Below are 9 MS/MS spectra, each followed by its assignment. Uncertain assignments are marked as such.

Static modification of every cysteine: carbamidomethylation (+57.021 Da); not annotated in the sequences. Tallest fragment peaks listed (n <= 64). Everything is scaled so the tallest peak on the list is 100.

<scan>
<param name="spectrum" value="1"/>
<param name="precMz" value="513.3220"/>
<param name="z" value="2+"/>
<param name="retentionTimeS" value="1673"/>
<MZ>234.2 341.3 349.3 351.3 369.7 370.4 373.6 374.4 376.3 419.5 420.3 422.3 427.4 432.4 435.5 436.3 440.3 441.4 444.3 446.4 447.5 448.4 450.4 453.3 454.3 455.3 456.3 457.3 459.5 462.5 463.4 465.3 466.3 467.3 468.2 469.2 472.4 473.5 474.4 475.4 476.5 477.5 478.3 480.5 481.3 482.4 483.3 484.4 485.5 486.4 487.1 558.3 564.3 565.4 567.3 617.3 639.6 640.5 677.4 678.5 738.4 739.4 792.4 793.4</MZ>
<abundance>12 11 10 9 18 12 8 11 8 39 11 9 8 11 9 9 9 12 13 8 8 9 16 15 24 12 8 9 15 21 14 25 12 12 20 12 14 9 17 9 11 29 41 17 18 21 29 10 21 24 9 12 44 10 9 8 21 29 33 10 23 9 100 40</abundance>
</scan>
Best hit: TK(+4)DIVNGLR(+6) (confidence 99%)
Share of listed intensity explained: 27% | Organism: Homo sapiens
Fragment annotation: 792.4 = y7, 564.3 = y5, 793.4 = y7 isotope, 677.4 = y6, 465.3 = y4, 444.3 = b4-H2O, 234.2 = b2, 565.4 = y5 isotope, 678.5 = y6 isotope, 351.3 = y3

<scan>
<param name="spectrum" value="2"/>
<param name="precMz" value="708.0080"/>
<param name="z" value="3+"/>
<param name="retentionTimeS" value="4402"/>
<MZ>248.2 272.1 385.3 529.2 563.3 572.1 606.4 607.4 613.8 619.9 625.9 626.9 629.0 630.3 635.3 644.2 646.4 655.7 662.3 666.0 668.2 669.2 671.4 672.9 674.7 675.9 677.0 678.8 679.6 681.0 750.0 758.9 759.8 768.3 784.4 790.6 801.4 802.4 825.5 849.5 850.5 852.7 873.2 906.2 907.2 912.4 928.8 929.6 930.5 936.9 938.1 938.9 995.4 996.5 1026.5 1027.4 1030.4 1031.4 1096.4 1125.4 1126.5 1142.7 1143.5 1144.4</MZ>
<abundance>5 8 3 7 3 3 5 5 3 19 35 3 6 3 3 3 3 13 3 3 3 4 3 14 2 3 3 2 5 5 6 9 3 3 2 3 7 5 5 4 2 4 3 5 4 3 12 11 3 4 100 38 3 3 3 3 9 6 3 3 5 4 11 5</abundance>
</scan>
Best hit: SCPETLTHAVGM(ox)SESPIGPK(+8) (confidence 35%)
Fragment annotation: 938.1 = y18++, 625.9 = y18+++, 619.9 = y18-H2O+++, 758.9 = b14++, 606.4 = y6, 248.2 = b2, 1026.5 = y10, 1096.4 = b10, 563.3 = y11++, 1027.4 = y10 isotope

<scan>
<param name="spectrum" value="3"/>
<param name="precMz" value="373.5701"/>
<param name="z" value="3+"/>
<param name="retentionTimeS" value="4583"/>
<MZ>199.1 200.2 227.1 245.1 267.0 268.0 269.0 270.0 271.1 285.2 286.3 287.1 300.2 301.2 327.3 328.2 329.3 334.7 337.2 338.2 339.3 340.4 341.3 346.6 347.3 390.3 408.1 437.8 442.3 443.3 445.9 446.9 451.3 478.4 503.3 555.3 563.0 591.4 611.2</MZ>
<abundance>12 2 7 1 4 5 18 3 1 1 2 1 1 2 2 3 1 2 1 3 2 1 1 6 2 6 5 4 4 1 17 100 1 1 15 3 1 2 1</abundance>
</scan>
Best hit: LLISHLSGIR(+10) (confidence 99%)
Share of listed intensity explained: 69% | Organism: Homo sapiens
Fragment annotation: 446.9 = y8++, 269.0 = y5-H2O++, 503.3 = y9++, 199.1 = a2, 227.1 = b2, 346.6 = y6++, 390.3 = y7++, 442.3 = y4, 555.3 = y5, 443.3 = y4 isotope

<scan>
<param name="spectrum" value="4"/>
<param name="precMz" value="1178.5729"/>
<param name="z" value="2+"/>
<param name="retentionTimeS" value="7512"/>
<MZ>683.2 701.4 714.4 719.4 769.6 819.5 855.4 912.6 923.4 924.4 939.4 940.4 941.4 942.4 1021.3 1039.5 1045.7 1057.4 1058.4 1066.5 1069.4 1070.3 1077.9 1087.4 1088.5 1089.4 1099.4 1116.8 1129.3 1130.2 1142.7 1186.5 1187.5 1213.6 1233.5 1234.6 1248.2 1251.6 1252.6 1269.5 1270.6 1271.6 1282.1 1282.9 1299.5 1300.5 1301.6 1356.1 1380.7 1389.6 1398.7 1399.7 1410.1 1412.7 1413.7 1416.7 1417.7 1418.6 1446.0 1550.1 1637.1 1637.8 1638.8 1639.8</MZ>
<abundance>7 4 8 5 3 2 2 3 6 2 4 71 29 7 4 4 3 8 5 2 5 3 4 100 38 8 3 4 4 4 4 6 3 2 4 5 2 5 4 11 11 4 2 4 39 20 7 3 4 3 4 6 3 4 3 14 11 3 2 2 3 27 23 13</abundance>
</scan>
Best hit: TTSGGEWPQILVFPEGTCTNR(+6) (confidence 90%)
Share of listed intensity explained: 74% | Organism: Homo sapiens
Fragment annotation: 1087.4 = y9, 940.4 = y8, 1299.5 = y11, 1088.5 = y9 isotope, 941.4 = y8 isotope, 1637.8 = y14, 1638.8 = y14 isotope, 1300.5 = y11 isotope, 1416.7 = b13, 1269.5 = b12, 1417.7 = b13 isotope, 714.4 = y6, 1057.4 = b10, 1399.7 = b13-NH3, 1186.5 = y10, 923.4 = y8-NH3, 1058.4 = b10 isotope, 1069.4 = y9-H2O, 1251.6 = b12-H2O, 719.4 = b7, 1039.5 = b10-H2O, 1412.7 = y12, 1398.7 = b13-H2O, 1413.7 = y12 isotope, 1187.5 = y10 isotope, 924.4 = y8-NH3 isotope

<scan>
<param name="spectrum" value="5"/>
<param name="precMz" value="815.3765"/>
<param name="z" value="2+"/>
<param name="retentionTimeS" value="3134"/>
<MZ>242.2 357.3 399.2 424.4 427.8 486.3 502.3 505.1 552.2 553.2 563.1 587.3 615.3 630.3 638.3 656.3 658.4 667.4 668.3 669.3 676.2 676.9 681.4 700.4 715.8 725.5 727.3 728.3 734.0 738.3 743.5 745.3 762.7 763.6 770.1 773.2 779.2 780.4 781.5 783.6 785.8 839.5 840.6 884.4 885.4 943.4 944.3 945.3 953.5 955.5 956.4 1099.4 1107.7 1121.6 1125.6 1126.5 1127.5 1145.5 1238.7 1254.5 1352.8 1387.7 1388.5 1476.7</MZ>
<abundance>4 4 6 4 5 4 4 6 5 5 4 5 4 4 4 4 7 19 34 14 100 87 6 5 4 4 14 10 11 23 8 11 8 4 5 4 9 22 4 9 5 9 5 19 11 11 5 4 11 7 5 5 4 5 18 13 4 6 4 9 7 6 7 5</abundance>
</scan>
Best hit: YDPEGDNTGEQVAVK(+8) (confidence 99%)
Share of listed intensity explained: 36% | Organism: Homo sapiens
Fragment annotation: 676.2 = y13++, 738.3 = y7, 667.4 = y13-H2O++, 1125.6 = y11, 1126.5 = y11 isotope, 953.5 = y9, 734.0 = y14++, 1254.5 = y12, 839.5 = y8, 681.4 = y6, 505.1 = b4, 552.2 = y5, 840.6 = y8 isotope, 773.2 = b7-H2O, 424.4 = y4

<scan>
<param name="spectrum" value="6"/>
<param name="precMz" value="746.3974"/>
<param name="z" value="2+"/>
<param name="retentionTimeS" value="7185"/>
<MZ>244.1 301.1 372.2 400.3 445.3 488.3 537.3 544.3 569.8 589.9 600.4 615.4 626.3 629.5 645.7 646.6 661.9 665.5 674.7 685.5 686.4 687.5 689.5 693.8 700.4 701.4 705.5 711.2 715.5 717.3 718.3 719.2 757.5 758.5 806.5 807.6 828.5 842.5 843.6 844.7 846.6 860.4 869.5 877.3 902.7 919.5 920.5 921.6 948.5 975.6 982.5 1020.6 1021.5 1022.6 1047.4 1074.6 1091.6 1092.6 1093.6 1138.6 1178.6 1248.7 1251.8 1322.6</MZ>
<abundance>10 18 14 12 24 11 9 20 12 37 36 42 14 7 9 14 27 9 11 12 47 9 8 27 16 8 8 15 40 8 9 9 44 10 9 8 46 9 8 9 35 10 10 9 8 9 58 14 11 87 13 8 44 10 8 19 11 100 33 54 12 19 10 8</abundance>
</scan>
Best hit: NEGVATYAAAVLFR(+10) (confidence 99%)
Share of listed intensity explained: 48% | Organism: Homo sapiens
Fragment annotation: 1092.6 = y10, 920.5 = y8, 686.4 = y6, 757.5 = y7, 1021.5 = y9, 615.4 = y5, 1093.6 = y10 isotope, 445.3 = y3, 544.3 = y4, 1248.7 = y12, 1074.6 = y10-H2O, 301.1 = b3, 372.2 = a4, 921.6 = y8 isotope, 400.3 = b4, 948.5 = b10, 1022.6 = y9 isotope, 758.5 = y7 isotope, 244.1 = b2, 860.4 = b9-NH3, 718.3 = b7-NH3, 877.3 = b9, 806.5 = b8, 687.5 = y6 isotope, 689.5 = y13++, 1047.4 = b11, 717.3 = b7-H2O

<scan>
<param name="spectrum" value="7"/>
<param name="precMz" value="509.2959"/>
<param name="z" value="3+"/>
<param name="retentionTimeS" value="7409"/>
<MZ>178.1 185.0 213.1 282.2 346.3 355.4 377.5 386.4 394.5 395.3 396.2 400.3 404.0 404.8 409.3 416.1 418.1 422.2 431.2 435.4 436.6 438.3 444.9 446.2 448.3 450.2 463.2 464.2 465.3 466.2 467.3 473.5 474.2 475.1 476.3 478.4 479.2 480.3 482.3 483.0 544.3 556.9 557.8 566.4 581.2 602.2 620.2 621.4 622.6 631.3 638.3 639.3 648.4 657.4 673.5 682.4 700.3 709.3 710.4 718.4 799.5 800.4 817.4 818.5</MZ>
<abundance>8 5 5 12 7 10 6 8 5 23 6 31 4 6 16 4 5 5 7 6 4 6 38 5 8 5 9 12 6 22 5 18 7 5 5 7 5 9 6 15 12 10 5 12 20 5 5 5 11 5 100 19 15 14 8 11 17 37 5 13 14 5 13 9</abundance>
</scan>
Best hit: VLAFLSSVAGDALTR(+6) (confidence 99%)
Share of listed intensity explained: 67% | Organism: Homo sapiens
Fragment annotation: 638.3 = y6, 444.9 = b9++, 709.3 = y7, 400.3 = b8-H2O++, 395.3 = y3, 466.2 = y4, 581.2 = y5, 639.3 = y6 isotope, 473.5 = b10++, 409.3 = b8++, 648.4 = y13-H2O++, 799.5 = b8-H2O, 657.4 = y13++, 718.4 = b7, 817.4 = b8, 464.2 = b10-H2O++, 566.4 = b12++, 282.2 = y2, 544.3 = b5, 355.4 = y7++, 431.2 = b4, 404.8 = y8++, 396.2 = y3 isotope, 467.3 = y4 isotope, 800.4 = b8-H2O isotope, 631.3 = b6, 213.1 = b2, 710.4 = y7 isotope, 185.0 = a2

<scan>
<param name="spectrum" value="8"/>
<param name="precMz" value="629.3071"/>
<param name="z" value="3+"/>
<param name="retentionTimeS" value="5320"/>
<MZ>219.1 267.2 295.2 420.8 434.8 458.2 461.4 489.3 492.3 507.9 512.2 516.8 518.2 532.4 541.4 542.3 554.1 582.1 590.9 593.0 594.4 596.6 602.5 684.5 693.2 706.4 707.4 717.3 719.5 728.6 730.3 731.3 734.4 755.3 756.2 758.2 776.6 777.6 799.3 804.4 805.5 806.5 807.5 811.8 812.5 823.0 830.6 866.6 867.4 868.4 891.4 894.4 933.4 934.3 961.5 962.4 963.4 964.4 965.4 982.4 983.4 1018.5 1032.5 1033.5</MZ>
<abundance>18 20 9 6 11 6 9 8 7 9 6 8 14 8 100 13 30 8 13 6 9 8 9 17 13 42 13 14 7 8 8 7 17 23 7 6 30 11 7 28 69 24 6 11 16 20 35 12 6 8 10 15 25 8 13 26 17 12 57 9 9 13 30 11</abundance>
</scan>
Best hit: HDSGDQDINVVSTYISK(+8) (confidence 99%)
Share of listed intensity explained: 36% | Organism: Homo sapiens
Fragment annotation: 541.4 = b10++, 805.5 = y7, 706.4 = y6, 806.5 = y7 isotope, 755.3 = b7, 823.0 = b15++, 518.2 = y4, 590.9 = b11++, 707.4 = y6 isotope, 1018.5 = y9, 434.8 = b8++, 982.4 = b9, 532.4 = b10-H2O++, 868.4 = b8, 756.2 = b7 isotope, 512.2 = b5

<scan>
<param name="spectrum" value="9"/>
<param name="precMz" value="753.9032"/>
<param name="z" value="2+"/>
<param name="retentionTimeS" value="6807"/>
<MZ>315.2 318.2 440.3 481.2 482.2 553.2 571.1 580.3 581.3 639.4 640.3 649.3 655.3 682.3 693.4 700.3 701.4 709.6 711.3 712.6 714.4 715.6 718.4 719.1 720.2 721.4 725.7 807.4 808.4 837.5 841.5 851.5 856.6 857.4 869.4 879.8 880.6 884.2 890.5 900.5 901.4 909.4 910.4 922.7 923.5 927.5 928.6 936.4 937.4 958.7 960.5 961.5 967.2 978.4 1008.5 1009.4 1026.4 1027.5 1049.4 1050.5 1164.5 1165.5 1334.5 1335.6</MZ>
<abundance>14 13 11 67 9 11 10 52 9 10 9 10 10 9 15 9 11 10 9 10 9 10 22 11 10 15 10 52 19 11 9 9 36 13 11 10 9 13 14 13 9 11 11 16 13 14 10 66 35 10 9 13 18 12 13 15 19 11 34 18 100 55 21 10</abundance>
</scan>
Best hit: ATGIDLENIVYYK(+8) (confidence 99%)
Share of listed intensity explained: 66%
Fragment annotation: 1164.5 = y9, 481.2 = y3, 936.4 = y7, 1165.5 = y9 isotope, 807.4 = y6, 580.3 = y4, 937.4 = y7 isotope, 1049.4 = y8, 718.4 = y12++, 1334.5 = y11 or b12-H2O, 1026.4 = b10, 808.4 = y6 isotope, 1050.5 = y8 isotope, 693.4 = y5, 1009.4 = b10-NH3, 927.5 = b9, 315.2 = a4, 318.2 = y2, 1008.5 = b10-H2O, 1027.5 = b10 isotope, 910.4 = b9-NH3, 553.2 = b6-H2O, 909.4 = b9-H2O, 440.3 = b5-H2O, 928.6 = b9 isotope, 639.4 = y10++, 571.1 = b6, 700.3 = b7, 581.3 = y4 isotope, 482.2 = y3 isotope, 682.3 = b7-H2O

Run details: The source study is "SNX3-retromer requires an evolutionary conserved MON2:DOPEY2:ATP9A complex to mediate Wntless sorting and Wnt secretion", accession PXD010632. Sample origin: Homo sapiens. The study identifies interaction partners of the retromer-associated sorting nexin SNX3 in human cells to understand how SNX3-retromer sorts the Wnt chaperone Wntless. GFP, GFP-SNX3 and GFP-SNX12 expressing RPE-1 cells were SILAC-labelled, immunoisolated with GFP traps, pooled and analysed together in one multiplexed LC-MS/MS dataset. SILAC-labelled (light/medium/heavy) RPE-1 cells lysed in NP40 buffer; GFP nanotrap immunoisolation; pooled beads eluted in LDS buffer; SDS-PAGE separation; LC-MS/MS on LTQ Orbitrap Velos. Protease: trypsin. Tandem mass spectra were obtained on LTQ Orbitrap Velos by means of CID fragmentation. Fragments were measured at unit resolution, so match them within 0.5 m/z.